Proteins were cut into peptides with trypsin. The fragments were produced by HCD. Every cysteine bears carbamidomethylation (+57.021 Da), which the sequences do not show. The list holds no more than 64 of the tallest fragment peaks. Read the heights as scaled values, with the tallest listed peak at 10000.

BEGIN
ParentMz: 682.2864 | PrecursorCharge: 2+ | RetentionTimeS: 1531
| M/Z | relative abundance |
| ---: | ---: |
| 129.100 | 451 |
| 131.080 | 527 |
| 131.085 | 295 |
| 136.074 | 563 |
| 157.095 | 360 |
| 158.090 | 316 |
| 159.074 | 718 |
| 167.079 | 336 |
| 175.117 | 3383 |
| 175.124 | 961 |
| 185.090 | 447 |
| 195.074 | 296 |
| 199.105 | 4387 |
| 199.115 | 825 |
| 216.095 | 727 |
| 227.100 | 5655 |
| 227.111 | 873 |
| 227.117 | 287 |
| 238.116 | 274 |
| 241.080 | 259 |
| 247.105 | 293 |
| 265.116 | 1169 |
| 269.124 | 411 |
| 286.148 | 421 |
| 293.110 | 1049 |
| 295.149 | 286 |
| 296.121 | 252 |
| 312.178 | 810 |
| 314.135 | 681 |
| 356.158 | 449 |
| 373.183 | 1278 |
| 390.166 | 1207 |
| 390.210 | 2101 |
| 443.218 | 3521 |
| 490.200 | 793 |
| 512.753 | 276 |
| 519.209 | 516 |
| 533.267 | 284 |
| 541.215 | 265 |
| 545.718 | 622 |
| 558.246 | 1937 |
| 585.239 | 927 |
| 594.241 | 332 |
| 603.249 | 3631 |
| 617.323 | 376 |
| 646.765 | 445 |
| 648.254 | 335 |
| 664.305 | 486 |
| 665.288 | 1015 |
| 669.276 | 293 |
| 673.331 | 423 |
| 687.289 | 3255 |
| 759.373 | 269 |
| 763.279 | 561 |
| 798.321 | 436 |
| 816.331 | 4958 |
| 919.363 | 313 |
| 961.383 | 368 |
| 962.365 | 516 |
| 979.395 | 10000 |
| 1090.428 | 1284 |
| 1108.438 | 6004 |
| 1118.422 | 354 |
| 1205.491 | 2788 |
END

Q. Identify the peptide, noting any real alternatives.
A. {"ASPEYEEN[+0.9840]MHR": 0.99}

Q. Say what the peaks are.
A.
y1 175.117
y2 312.178
y3 443.218
y4 558.246
y5 687.289
y6 816.331
y7 979.395
y7 2+ 490.200
y8 1108.438
y9 1205.491
y9 2+ 603.249
y10 2+ 646.765
b2 159.074
y1-NH3 158.090
y2-NH3 295.149
y4-NH3 541.215
y5-H2O 669.276
y6-H2O 798.321
y7-H2O 961.383
y7-NH3 962.365
y8-H2O 1090.428
y8-H2O 2+ 545.718
y9-H2O 2+ 594.241
b3-H2O 238.116
a2 131.080
int. SPE 314.135
int. PEY 390.166
int. PEYE 519.209
int. PEYEE 648.254
int. PEYEEN[+0.9840] 763.279
immonium Y 136.074

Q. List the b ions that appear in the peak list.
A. b2.

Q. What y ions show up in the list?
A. y1, y2, y3, y4, y5, y6, y7, y8, y9 and y10.

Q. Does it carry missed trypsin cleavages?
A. No site was missed.

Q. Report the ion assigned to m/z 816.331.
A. The m/z 816.331 peak is y6, meaning the last 6 residues (EENMHR), charge 1+.